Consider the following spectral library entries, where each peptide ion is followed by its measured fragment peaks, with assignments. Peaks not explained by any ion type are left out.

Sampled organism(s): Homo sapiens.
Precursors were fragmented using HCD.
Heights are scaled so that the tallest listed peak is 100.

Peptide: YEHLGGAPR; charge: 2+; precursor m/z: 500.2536
110.0716 31 immonium H
112.0873 1 immonium R-NH3
136.0758 13 immonium Y
158.0927 2 y1-NH3
175.1191 5 y1
223.1555 15 internal HL-CO
249.0983 7 internal EH-H2O
251.1502 17 internal HL
255.1451 17 y2-NH3
265.1184 10 a2
267.1086 8 internal EH
272.1717 5 y2
293.1140 2 b2
343.2092 1 y3
354.2010 48 y7(2+)
362.1820 1 internal EHL-H2O
380.1929 2 internal EHL
400.2303 8 y4
409.7180 5 y8-H2O(2+)
412.1618 9 b3-H2O
418.7226 4 y8(2+)
430.1721 36 b3
440.2257 2 y5-NH3
457.2516 100 y5
491.2478 1 parent-H2O(2+)
491.7435 2 parent-NH3(2+)
515.2611 3 a4
543.2587 3 b4
570.3361 71 y6
707.3948 23 y7
728.3345 2 b7
836.4382 4 y8
Probability correct: 99%

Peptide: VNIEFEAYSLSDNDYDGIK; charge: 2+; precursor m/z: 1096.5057
120.0818 27 immonium F
129.1026 6 y1-H2O
130.0869 8 y1-NH3
136.0765 5 immonium Y
147.1137 22 y1
197.0931 6 b2-NH3
200.1410 7 internal NI-CO
201.1235 6 internal SL
214.1187 97 b2
228.1351 18 internal NI
243.1347 11 internal IE
249.1239 6 internal EF-CO
277.1191 11 internal EF
317.2189 32 y3
327.2020 41 b3
348.1562 9 internal FEA
357.1788 27 internal NIE
432.2482 16 y4
439.2202 7 b4-NH3
456.2463 25 b4
595.3122 39 y5
603.3173 9 b5
710.3382 8 y6
732.3562 9 b6
824.3764 44 y7
939.4163 35 y8
1026.4419 93 y9
1139.5239 46 y10
1226.5503 100 y11
1371.5956 8 y12-H2O
1389.6163 59 y12
1460.6615 63 y13
1589.7050 34 y14
1736.7744 21 y15
Probability correct: 99%

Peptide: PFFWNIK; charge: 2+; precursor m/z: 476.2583
120.0812 29 immonium F
129.1024 12 y1-H2O
130.0865 12 y1-NH3
147.1129 18 y1
159.0920 18 immonium W
200.1400 10 internal NI-CO
217.1339 100 a2
228.1339 2 internal NI
245.1290 33 b2
260.1976 12 y2
267.1490 8 internal FF-CO
273.1376 1 internal WN-CO
295.1443 6 internal FF
301.1299 20 internal WN
306.1601 9 internal FW-CO
334.1546 27 internal FW
357.2141 11 y3-NH3
374.2399 27 y3
392.1986 11 b3
414.2133 6 internal WNI
448.1985 36 internal FWN
481.2215 6 internal FFW
543.2958 5 y4-NH3
550.2851 2 a4
560.3203 30 y4
578.2767 3 b4
595.2663 18 internal FFWN
675.2914 6 b5-NH3
690.3690 1 y5-NH3
692.3234 3 b5
707.3882 78 y5
837.4266 2 y6-NH3
854.4568 61 y6
Probability correct: 99%

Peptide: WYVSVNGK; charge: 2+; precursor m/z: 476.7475
129.1023 29 y1-H2O
130.0863 14 y1-NH3
136.0757 29 immonium Y
147.1129 15 y1
159.0918 69 immonium W
186.1242 7 y2-H2O
187.1075 12 y2-NH3
204.1346 27 y2
214.1189 4 internal VN
301.1513 32 y3-NH3
318.1772 58 y3
322.1550 77 a2
350.1468 15 b2
400.2201 14 y4-NH3
417.2446 23 y4
468.2338 11 parent-NH3(2+)
487.2553 13 y5-NH3
504.2787 66 y5
585.3347 11 y6-H2O
586.3206 12 y6-NH3
603.3464 100 y6
749.3894 4 y7-NH3
766.4107 53 y7
Probability correct: 99%

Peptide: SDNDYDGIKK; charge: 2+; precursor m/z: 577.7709
129.1025 94 y1-H2O
130.0863 29 y1-NH3
136.0765 24 immonium Y
147.1129 54 y1
175.0716 54 a2
203.0664 68 b2
257.1977 9 y2-H2O
275.2084 52 y2
432.1363 31 b4
445.3137 55 y4
468.2310 21 y8-NH3(2+)
476.7400 59 y8(2+)
525.7465 15 y9-NH3(2+)
534.2576 28 y9(2+)
560.3409 45 y5
723.4045 100 y6
838.4293 77 y7
935.4515 27 y8-NH3
952.4747 96 y8
Probability correct: 99%